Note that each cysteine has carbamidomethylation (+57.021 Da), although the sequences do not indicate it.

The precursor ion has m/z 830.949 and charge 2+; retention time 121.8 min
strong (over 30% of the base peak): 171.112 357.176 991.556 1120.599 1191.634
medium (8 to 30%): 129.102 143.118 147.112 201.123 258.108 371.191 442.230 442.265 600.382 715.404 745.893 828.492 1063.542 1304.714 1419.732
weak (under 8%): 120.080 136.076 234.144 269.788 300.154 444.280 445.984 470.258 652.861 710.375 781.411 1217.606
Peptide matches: {"VAADIAEYLDRPLSK": "99%"}
Modifications: none
Elemental formula: C74H121N19O24
Monoisotopic mass: 1659.8832 Da
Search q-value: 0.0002
Protein: Ribose-phosphate pyrophosphokinase (prs, B9L802)
Residues: 14-28
Observed mass: 1659.883 Da
Order not shown by the fragments: P12-L13
Assigned peaks:
| m/z | ion |
|---|---|
| 147.112 | y1 +K |
| 234.144 | y2 +S |
| 444.280 | y4 +PL |
| 600.382 | y5 +R |
| 715.404 | y6 +D |
| 828.492 | y7 +L |
| 991.556 | y8 +Y |
| 1120.599 | y9 +E |
| 1191.634 | y10 +A |
| 1304.714 | y11 +I |
| 652.861 | y11²⁺ |
| 1419.732 | y12 +D |
| 710.375 | y12²⁺ |
| 745.893 | y13²⁺ +A |
| 781.411 | y14²⁺ +A |
| 171.112 | b2 +VA |
| 357.176 | b4 +AD |
| 470.258 | b5 +I |
| 1217.606 | b11 |
| 129.102 | y1-H2O |
| 143.118 | a2 |
| 442.265 | a5 |
| 201.123 | int(LS) |
| 258.108 | int(AAD) |
| 300.154 | int(ADI) |
| 371.191 | int(AADI) |
| 136.076 | immonium Y |

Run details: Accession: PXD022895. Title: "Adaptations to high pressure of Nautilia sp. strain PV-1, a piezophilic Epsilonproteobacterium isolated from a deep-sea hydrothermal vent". Taxon: Nautilia sp. PV-1. Conditions of this sample: strain: PV-1; material: cells; genome: NZ_CP026530. Enzyme used for proteolysis: trypsin. Measured on Q Exactive HF.